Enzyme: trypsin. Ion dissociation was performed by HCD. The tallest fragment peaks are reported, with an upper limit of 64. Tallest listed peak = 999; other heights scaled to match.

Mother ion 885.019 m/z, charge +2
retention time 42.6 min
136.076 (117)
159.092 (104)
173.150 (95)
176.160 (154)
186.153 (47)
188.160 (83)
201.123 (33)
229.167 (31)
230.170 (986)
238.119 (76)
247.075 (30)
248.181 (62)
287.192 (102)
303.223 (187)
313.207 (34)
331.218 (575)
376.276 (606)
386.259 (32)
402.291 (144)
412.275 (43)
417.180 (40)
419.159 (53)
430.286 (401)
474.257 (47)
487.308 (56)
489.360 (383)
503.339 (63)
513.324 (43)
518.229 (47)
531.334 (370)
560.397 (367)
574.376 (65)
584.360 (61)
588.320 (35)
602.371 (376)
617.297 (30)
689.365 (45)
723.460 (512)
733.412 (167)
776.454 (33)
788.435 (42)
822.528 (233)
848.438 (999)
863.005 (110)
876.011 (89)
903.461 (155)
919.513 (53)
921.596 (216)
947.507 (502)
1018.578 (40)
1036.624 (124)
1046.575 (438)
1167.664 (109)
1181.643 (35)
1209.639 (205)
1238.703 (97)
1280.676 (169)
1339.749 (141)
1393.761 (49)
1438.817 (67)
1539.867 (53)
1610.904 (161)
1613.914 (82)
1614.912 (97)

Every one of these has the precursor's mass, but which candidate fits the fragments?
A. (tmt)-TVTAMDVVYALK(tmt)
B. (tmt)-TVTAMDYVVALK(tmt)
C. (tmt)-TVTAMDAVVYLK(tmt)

(tmt)-TVTAMDVVYALK(tmt), option A. b and y ions matched to peaks: 22 for A, 18 for B and 16 for C.

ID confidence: high
Fragment ions: y1 = 376.276, y2 = 489.360, y3 = 560.397, y4 = 723.460, y5 = 822.528, y6 = 921.596, y7 = 1036.624, y8 = 1167.664, y9 = 1238.703, y10 = 1339.749, y11 = 1438.817, b1 = 331.218, b2 = 430.286, b3 = 531.334, b4 = 602.371, b5 = 733.412, b6 = 848.438, b7 = 947.507, b8 = 1046.575, b9 = 1209.639, b10 = 1280.676, b11 = 1393.761, b2-18 = 412.275, b3-18 = 513.324, b4-18 = 584.360, a1 = 303.223, a2 = 402.291, a3 = 503.339, a4 = 574.376, a7 = 919.513, a8 = 1018.578, a9 = 1181.643, p-18(2+) = 876.011, int. VT = 201.123, int. MD = 247.075, int. AMDV = 417.180, int. TAMD = 419.159, immonium Y = 136.076, intact tag = 230.170